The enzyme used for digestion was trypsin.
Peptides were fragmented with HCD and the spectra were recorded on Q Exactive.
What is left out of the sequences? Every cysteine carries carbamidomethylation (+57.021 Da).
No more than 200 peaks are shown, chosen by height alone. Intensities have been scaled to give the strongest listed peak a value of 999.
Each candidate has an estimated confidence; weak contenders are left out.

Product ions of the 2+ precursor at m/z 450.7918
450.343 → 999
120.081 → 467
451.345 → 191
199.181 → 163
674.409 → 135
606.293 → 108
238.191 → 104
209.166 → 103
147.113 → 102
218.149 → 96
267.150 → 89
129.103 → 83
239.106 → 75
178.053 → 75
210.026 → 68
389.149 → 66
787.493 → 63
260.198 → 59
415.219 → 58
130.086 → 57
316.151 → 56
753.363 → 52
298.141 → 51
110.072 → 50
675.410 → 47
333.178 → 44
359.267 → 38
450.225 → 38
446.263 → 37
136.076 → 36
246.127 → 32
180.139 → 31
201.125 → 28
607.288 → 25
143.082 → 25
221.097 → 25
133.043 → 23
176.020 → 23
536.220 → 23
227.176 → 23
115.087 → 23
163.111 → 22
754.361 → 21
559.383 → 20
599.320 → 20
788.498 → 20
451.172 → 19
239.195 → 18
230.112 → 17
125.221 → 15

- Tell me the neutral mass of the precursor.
  899.569 Da, which is the difference m/z − 1.00728 multiplied by 2.

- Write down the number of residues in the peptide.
  A total of 8 residues.

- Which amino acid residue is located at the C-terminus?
  Residue: lysine (K).

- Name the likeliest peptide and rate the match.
  LLDTVVIK - 99%

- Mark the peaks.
  129.103: y1-H2O+
130.086: y1-NH3+
147.113: y1+
199.181: a2+
209.166: b2-H2O+
227.176: b2+
260.198: y2+
298.141: DTV-H2O internal
316.151: DTV internal
359.267: y3+
415.219: DTVV internal
559.383: y5+
674.409: y6+
675.410: y6+ iso1
787.493: y7+
788.498: y7+ iso1